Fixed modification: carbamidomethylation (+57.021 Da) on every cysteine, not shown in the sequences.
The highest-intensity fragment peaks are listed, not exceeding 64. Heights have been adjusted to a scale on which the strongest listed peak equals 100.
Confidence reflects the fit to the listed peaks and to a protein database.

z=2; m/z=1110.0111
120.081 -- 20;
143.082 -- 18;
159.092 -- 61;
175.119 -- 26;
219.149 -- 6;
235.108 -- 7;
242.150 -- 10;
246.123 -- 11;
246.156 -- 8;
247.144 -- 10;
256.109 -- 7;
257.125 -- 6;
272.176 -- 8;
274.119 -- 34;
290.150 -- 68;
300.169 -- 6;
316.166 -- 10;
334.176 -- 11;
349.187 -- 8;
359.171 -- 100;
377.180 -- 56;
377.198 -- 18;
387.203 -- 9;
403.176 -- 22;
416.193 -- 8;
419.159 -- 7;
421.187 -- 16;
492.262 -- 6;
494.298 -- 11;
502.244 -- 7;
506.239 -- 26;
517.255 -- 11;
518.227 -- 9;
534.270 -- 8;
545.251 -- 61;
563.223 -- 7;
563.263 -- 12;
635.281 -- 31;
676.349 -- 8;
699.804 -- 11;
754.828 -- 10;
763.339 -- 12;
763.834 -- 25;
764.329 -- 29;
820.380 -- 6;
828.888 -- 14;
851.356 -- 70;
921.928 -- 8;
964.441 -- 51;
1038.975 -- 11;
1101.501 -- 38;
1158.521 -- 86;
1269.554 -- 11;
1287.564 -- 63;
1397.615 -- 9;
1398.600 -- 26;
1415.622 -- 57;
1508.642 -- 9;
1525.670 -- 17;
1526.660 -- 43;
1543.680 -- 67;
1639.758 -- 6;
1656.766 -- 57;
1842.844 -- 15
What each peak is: 120.081 is imm. F, 143.082 is b1, 159.092 is imm. W, 175.119 is y1, 235.108 is int(FS), 242.150 is int(LQ), 246.123 is int(SW-CO), 246.156 is y2, 256.109 is int(SW-H2O), 257.125 is int(QQ), 272.176 is int(WL-CO), 274.119 is int(SW), 290.150 is b2, 300.169 is int(WL), 349.187 is a3, 359.171 is b3-H2O, 377.180 is b3, 377.198 is y3, 387.203 is int(SWL), 403.176 is int(FSW-H2O), 421.187 is int(FSW), 506.239 is y4, 534.270 is int(FSWL), 545.251 is b4-H2O, 563.263 is b4, 635.281 is y5, 676.349 is b5, 699.804 is y12-NH3 2+, 763.339 is y13-H2O 2+, 763.834 is y13-NH3 2+, 764.329 is y6, 820.380 is y14-NH3 2+, 828.888 is y14 2+, 851.356 is y7, 964.441 is y8, 1038.975 is y17 2+, 1101.501 is y9, 1158.521 is y10, 1269.554 is y11-H2O, 1287.564 is y11, 1397.615 is y12-H2O, 1398.600 is y12-NH3, 1415.622 is y12, 1525.670 is y13-H2O, 1526.660 is y13-NH3, 1543.680 is y13, 1656.766 is y14, 1842.844 is b15
Likeliest peptide: (+43.01)-VFSWLQQEGHLSEEEMAR
Est. probability: 0.99
Modifications: carbamylation on the N-terminus | Formula: C96H143N27O32S | Precursor mass error: -1.7 ppm | Matched intensity: 91% | Taxon: Homo sapiens

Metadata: The sample derives from Homo sapiens. The sample: clinical group: histologically normal; time: adult; material: CD4+ T cells; extract: basic reversed-phase peptide fractionation; method: basic reversed-phase fractionation, LTQ Orbitrap Elite; fraction: 16. The protease here was trypsin. Fragmentation was done with HCD.